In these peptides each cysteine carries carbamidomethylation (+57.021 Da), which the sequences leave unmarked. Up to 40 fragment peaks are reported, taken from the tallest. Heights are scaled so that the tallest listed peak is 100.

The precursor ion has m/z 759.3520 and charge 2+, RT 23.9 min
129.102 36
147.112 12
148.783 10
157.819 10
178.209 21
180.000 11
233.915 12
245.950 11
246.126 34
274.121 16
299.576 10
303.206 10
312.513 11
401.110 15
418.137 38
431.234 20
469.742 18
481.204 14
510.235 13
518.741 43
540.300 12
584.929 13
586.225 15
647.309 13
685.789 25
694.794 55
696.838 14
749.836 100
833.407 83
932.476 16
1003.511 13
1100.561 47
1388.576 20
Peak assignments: 401.110 b4-NH3 | 418.137 b4 | 431.234 y4 | 586.225 b6 | 647.309 y6 | 833.407 y8 | 932.476 y9 | 1003.511 y10 | 1100.561 y11
Ranked matches:
- MGNDPAVSVTDAQGR (fairly confident, 90%)
Molecular formula: C60H100N20O24S; Theoretical neutral mass: 1516.6940 Da; Precursor mass error: -3.0 ppm; Matched intensity: 33%; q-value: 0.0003

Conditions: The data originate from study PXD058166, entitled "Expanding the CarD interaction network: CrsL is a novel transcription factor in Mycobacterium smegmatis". In terms of species, the sample is from Mycolicibacterium smegmatis. Proteolysis was carried out with trypsin. Instrument and fragmentation method: Orbitrap Fusion Lumos, HCD.